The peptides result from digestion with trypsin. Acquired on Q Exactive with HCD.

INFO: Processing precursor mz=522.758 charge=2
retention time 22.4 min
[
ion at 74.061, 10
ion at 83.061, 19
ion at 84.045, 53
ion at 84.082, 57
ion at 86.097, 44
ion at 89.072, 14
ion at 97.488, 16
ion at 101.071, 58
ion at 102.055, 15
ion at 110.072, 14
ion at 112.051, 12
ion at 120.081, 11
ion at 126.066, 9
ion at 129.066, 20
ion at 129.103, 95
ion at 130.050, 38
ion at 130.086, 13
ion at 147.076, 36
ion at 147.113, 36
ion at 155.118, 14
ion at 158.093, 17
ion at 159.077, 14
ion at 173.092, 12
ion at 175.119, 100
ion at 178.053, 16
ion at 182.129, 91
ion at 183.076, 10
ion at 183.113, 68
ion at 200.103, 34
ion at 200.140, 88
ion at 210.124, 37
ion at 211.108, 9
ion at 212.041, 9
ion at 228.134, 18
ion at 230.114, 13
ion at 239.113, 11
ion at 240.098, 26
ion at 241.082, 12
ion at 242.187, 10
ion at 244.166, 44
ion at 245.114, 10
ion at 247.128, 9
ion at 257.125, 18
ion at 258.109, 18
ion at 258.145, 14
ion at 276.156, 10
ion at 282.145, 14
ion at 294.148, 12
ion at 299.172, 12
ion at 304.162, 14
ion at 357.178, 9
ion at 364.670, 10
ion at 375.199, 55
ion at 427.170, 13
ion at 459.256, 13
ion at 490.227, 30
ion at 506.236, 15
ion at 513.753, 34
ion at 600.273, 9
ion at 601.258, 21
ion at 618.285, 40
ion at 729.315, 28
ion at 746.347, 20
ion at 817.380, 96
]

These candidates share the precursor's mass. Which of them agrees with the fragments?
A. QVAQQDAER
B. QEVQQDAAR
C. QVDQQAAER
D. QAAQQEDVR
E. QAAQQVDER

Candidate A. Matched b and y ions: 9 for A, 3 for B, 5 for C, 2 for D and 3 for E.

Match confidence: 99%
What each peak is: 175.119 (y1+), 817.380 (y7+), 200.140 (a2+), 101.071 (a1+), 375.199 (y3+), 84.045 (E-H2O immonium), 618.285 (y5+), 210.124 (b2-H2O+), 200.103 (int(AQ)), 513.753 (prec-H2O++), 490.227 (y4+), 729.315 (y6-NH3+), 601.258 (y5-NH3+), 746.347 (y6+), 228.134 (b2+), 257.125 (int(QQ)), 158.093 (y1-NH3+), 102.055 (E immonium), 304.162 (y2+), 282.145 (b3-NH3+), 299.172 (b3+), 364.670 (y6-H2O++), 211.108 (b2-NH3+), 600.273 (y5-H2O+)